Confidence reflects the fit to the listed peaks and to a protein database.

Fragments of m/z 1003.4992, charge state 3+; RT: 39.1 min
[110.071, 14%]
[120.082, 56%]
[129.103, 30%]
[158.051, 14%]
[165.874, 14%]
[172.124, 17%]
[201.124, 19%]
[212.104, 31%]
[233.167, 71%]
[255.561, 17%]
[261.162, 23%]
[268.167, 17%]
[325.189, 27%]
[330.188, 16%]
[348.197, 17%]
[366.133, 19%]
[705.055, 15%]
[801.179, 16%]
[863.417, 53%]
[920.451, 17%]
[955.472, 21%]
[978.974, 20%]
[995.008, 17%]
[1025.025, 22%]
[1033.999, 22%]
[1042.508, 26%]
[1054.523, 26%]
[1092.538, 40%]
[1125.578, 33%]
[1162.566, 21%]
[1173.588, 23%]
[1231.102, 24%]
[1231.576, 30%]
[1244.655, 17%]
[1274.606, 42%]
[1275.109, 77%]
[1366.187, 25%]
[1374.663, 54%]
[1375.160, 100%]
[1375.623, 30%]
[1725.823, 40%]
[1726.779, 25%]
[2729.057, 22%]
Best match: FISLSDYVQNMAEEQKAVYYVNGPSR (0.90)
PTMs: none | Share of listed intensity explained: 48% | Backbone bonds with an ion: 6 of 25 | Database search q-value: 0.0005 | Source protein: Chaperone protein HtpG (htpG, A0A8S0XBU3) | Position in protein: 399-424 | Species: Acididesulfobacillus acetoxydans
Peak assignments:
ion	m/z
immonium F	120.082
a2	233.167
b2	261.162
b3-H2O	330.188
b3	348.197
internal SDY	366.133
y8	955.472
y18-NH3++	1033.999
y18++	1042.508
y10	1125.578
b21-H2O++	1231.102
y22++	1274.606
y22++ isotope	1275.109
y24++	1374.663
y24++ isotope	1375.160

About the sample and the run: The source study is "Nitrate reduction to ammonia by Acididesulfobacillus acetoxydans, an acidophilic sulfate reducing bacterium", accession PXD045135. The sample under study is from Acididesulfobacillus acetoxydans. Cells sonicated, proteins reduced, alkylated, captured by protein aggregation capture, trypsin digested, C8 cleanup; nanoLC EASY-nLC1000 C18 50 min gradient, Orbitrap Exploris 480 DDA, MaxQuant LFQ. Conditions of this sample: strain: DSM 29876; material: cells; medium: anoxic basal medium with glycerol and yeast extract; time: mid-exponential phase; treatment: nitrate as electron acceptor (20 mM nitrate). Peptides were produced with trypsin as the protease. Instrument: Orbitrap Exploris 480; fragmentation: HCD.